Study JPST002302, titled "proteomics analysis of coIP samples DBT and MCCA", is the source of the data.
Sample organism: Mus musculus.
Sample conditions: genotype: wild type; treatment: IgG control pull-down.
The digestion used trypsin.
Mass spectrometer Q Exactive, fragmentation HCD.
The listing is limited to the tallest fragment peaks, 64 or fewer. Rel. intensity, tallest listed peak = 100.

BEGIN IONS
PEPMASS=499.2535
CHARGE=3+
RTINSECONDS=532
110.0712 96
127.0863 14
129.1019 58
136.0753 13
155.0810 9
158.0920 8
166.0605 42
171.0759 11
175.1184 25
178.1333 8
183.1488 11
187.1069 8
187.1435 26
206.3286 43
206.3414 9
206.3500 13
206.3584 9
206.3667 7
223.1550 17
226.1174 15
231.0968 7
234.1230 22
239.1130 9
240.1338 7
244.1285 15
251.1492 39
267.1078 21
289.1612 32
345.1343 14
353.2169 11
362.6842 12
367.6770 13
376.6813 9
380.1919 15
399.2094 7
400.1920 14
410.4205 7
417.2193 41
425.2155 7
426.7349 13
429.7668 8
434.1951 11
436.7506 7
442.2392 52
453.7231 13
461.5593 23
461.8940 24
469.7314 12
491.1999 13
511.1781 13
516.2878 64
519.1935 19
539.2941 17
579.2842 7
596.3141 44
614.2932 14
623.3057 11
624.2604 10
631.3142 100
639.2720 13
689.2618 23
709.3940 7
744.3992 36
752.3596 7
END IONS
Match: IHEEDKIDVQGGR (prob. 99%)
Mods: none
Formula: C62H102N20O23
Monoisotopic mass: 1494.7427 Da
Mass error: -2.7 ppm
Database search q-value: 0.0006
Protein's organism: Mus musculus
Residues whose order the peaks leave open: E4-D5
Peak identities: 175.1184 is y1 | 289.1612 is y3 | 417.2193 is y4 | 516.2878 is y5 | 631.3142 is y6 | 744.3992 is y7 | 436.7506 is y8²⁺ | 623.3057 is y11²⁺ | 461.5593 is y12³⁺ | 251.1492 is b2 | 380.1919 is b3 | 624.2604 is b5 | 752.3596 is b6 | 376.6813 is b6²⁺ | 158.0920 is y1-NH3 | 399.2094 is y4-H2O | 400.1920 is y4-NH3 | 614.2932 is y6-NH3 | 367.6770 is b6-H2O²⁺ | 223.1550 is a2 | 239.1130 is internal-HE-CO | 244.1285 is internal-DK | 267.1078 is internal-HE | 511.1781 is internal-HEED | 110.0712 is immonium H | 461.8940 is y12³⁺+i